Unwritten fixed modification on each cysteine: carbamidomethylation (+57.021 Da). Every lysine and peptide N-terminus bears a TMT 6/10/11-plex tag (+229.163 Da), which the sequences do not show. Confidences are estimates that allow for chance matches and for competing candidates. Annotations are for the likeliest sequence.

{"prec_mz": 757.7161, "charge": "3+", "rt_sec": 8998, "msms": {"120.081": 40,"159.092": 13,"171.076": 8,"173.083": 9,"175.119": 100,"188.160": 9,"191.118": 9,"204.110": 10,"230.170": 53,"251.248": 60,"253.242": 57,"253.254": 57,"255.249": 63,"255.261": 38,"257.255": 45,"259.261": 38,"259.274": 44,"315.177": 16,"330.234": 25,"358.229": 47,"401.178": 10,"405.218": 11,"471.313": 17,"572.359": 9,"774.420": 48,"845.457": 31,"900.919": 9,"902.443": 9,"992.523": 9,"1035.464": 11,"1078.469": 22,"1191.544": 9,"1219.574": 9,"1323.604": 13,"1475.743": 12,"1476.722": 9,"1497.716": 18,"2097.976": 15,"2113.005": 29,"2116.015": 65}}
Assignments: none made
Suggested sequence: none found
Precursor neutral mass: 2270.126 Da

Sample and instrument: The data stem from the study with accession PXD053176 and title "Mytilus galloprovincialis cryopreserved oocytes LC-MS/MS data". This sample is of Mytilus galloprovincialis origin. Protease used: trypsin. MS instrument: LTQ Orbitrap Elite.